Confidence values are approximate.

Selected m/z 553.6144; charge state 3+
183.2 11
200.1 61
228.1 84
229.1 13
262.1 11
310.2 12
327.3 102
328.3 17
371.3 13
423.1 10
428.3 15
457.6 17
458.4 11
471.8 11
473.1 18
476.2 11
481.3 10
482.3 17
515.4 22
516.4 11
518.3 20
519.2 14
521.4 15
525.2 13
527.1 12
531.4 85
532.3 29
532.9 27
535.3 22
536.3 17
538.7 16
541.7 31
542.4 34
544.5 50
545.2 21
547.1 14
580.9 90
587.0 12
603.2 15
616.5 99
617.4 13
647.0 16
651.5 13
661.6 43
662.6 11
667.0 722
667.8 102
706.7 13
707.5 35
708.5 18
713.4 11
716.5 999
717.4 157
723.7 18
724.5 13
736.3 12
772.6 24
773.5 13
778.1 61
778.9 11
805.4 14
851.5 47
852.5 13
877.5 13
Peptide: NLVTAVFPDHDFQR (confidence 0.99)
Modified residues: none
Formula: C75H111N21O22
Calculated monoisotopic mass: 1657.8213 Da
Explained intensity: 65%
Backbone bonds with an ion: 5 of 13
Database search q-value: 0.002
Precursor neutral mass: 1657.821 Da
What each peak is: a2 at 200.1 | b2 at 228.1 | b3 at 327.3 | y8(2+) at 531.4 | y9(2+) at 580.9 | y10(2+) at 616.5 | y11(2+) at 667.0 | y12-H2O(2+) at 707.5 | y12(2+) at 716.5

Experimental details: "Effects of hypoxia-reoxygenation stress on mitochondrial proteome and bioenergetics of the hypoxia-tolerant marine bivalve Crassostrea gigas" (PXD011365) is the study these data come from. Derived from Magallana gigas. Experimental condition: material: gill mitochondria; extract: phosphoprotein-enriched mitochondrial proteins. The proteins were cleaved with trypsin. MS/MS fragmentation: CID. Low-resolution MS/MS; allow 0.5 m/z on fragment masses.